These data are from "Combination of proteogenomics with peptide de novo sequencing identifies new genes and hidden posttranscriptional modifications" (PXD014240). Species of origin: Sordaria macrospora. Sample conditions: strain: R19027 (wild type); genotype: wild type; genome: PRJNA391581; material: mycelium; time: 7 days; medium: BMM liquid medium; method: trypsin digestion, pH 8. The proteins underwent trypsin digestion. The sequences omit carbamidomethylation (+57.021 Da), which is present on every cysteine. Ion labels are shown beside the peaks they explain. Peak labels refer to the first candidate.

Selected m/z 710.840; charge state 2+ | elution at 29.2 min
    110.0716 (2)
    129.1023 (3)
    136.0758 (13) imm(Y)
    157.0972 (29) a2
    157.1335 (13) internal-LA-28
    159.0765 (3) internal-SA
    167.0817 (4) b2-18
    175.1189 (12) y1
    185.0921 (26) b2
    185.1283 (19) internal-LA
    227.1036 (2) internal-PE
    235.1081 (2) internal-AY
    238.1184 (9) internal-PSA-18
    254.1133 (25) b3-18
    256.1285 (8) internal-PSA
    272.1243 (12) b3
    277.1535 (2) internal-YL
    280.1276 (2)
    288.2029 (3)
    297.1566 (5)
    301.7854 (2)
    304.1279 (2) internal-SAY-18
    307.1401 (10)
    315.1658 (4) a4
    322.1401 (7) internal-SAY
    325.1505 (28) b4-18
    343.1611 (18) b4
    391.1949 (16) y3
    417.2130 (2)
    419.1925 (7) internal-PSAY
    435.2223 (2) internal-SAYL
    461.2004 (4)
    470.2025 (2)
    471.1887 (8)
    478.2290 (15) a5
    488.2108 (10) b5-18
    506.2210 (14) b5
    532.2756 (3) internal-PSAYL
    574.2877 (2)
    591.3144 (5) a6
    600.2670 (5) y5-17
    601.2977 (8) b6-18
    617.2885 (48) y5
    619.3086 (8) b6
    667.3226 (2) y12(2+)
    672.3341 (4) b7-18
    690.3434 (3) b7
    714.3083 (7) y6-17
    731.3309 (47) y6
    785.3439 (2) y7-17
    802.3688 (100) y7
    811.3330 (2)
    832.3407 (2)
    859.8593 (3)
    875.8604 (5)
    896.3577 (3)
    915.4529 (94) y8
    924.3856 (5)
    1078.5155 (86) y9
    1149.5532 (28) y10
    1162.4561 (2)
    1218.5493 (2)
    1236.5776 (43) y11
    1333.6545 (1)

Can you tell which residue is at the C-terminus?
Arginine, R.

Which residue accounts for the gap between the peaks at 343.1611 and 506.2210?
The interval measures 163.0599 and matches tyrosine (Y), residue mass 163.0633.

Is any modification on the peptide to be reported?
Negative.

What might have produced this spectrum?
  SPSAYLANPESER: confident

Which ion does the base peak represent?
At m/z 802.3688 the ion is y7, which denotes the last 7 residues (ANPESER), charge 1+.

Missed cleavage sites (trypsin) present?
None present.

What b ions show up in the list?
b2, b3, b4, b5, b6 and b7.

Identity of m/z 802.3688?
At m/z 802.3688: y7, corresponding to the last 7 residues (ANPESER), charge 1+.